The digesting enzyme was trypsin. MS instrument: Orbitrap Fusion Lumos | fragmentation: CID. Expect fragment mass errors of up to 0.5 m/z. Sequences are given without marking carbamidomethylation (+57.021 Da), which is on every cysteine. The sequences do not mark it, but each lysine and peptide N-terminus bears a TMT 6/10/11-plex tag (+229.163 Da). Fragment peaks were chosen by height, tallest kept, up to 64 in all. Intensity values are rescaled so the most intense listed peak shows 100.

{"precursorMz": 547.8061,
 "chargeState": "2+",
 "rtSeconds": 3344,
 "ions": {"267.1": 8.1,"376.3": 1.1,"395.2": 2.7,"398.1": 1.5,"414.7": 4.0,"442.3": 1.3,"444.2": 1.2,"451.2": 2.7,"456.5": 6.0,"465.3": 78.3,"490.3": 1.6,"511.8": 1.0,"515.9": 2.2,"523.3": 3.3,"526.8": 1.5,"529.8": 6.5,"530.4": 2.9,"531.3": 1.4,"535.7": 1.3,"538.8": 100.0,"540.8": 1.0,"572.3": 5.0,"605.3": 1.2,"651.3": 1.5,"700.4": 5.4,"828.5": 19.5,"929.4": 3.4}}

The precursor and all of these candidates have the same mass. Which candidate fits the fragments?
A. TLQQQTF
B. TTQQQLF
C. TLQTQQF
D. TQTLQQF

The answer is A.

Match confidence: 99%
What each peak is:
  538.8 prec-H2O²⁺
  828.5 b5
  267.1 y2
  700.4 b4
  572.3 b3
  929.4 b6
  523.3 y4
  395.2 y3